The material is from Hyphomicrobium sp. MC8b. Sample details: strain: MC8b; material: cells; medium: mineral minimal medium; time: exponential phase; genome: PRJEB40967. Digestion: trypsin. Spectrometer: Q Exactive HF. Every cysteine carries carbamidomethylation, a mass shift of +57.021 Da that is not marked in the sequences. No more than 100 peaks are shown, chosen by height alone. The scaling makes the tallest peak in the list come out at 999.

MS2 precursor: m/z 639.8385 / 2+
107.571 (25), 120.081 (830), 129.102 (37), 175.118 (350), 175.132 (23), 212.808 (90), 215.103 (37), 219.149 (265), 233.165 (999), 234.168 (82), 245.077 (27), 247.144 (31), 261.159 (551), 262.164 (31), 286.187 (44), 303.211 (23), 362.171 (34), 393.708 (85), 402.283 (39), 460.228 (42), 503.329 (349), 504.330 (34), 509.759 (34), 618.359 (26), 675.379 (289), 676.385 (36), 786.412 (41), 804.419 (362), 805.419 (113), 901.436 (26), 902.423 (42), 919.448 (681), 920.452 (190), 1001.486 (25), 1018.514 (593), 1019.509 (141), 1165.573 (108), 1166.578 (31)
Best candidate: IFVDEGDTVKR
Reliability: 99%
Runners-up: nothing close
Mods: none
Chemical formula: C56H91N15O19
Precursor error: +0.7 ppm
Cleavages seen: 10 of 10
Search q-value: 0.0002
Order taken from the database: none
Matched peaks: 120.081 [imm. F]; 175.118 [y1]; 215.103 [internal VD]; 219.149 [internal FV-CO]; 233.165 [a2]; 234.168 [a2 isotope]; 245.077 [internal DE]; 247.144 [internal FV]; 261.159 [b2]; 262.164 [b2 isotope]; 286.187 [y2-NH3]; 303.211 [y2]; 362.171 [internal FVD]; 393.708 [y7-H2O++]; 402.283 [y3]; 460.228 [y8++]; 503.329 [y4]; 504.330 [y4 isotope]; 509.759 [y9++]; 618.359 [y5]; 675.379 [y6]; 676.385 [y6 isotope]; 786.412 [y7-H2O]; 804.419 [y7]; 805.419 [y7 isotope]; 901.436 [y8-H2O]; 902.423 [y8-NH3]; 919.448 [y8]; 920.452 [y8 isotope]; 1001.486 [y9-NH3]; 1018.514 [y9]; 1019.509 [y9 isotope]; 1165.573 [y10]; 1166.578 [y10 isotope]